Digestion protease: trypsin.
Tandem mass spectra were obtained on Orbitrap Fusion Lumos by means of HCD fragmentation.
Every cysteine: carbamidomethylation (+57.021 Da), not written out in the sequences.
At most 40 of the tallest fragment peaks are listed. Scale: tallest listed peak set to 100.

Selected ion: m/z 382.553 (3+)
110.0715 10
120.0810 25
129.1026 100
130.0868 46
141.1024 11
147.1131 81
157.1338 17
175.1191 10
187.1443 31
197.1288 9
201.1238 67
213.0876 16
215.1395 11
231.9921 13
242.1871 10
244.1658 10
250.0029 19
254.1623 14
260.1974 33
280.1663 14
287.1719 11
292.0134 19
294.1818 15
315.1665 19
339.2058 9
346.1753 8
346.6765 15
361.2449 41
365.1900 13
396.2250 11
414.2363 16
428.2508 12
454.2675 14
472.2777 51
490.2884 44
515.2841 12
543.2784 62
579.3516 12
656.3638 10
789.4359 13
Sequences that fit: {"DLKGEIETLK": 0.99}
Share of listed intensity explained: 72% | Bonds covered: 7 of 9 | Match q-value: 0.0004 | Residues the ladder does not order: D1-K3
Matched peaks:
- y1-18, 129.1026
- y1, 147.1131
- a2, 201.1238
- b5, 543.2784
- y4-18, 472.2777
- y1-17, 130.0868
- y4, 490.2884
- y3, 361.2449
- y2, 260.1974
- internal TL-28, 187.1443
- internal KGE, 315.1665
- b4, 414.2363
- y7, 789.4359
- internal LKGE, 428.2508
- a5, 515.2841
- b4-18, 396.2250
- internal TL, 215.1395
- y2-18, 242.1871
- b6, 656.3638
- internal TL-18, 197.1288
- b3-18, 339.2058